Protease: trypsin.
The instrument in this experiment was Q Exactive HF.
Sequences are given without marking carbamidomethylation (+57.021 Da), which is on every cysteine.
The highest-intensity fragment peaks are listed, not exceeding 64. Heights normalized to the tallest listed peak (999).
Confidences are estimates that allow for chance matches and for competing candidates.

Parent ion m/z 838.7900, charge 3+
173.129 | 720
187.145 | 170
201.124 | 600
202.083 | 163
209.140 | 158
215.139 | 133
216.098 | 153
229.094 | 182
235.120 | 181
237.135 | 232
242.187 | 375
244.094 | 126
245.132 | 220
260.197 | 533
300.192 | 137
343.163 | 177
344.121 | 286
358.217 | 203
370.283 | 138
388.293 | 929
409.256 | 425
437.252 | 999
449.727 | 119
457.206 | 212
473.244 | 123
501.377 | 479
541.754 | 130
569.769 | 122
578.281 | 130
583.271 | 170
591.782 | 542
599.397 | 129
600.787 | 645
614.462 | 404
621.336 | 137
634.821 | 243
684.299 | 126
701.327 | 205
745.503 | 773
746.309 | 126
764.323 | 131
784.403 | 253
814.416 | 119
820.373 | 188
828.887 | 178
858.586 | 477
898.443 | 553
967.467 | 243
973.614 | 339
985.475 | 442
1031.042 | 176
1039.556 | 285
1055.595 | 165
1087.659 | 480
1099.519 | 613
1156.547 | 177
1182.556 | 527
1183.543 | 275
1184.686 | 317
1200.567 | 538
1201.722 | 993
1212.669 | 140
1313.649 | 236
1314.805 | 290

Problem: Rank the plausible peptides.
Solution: SIVHPSYNSNTLNNDIMLIKLK
Assignment confidence: 99%

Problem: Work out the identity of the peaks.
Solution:
260.197,y2 +LK
388.293,y3 +K
501.377,y4 +I
614.462,y5 +L
745.503,y6 +M
858.586,y7 +I
973.614,y8 +D
1087.659,y9 +N
1039.556,y18²⁺
201.124,b2 +SI
300.192,b3 +V
437.252,b4 +H
621.336,b6 +PS
784.403,b7 +Y
898.443,b8 +N
449.727,b8²⁺
985.475,b9 +S
1099.519,b10 +N
1200.567,b11 +T
600.787,b11²⁺
1313.649,b12 +L
828.887,b15²⁺ +NND
242.187,y2-H2O
370.283,y3-H2O
1031.042,y18-NH3²⁺
967.467,b9-H2O
541.754,b10-NH3²⁺
1182.556,b11-H2O
1183.543,b11-NH3
591.782,b11-H2O²⁺
820.373,b15-NH3²⁺
173.129,a2
409.256,a4
187.145,TL-CO internal
202.083,NS internal
209.140,VH-CO internal
215.139,TL internal
216.098,NT internal
229.094,NN internal
235.120,HP internal
237.135,VH internal
245.132,IM internal
343.163,NDI internal
344.121,NND internal
358.217,IML internal
457.206,LNND internal
473.244,DIML internal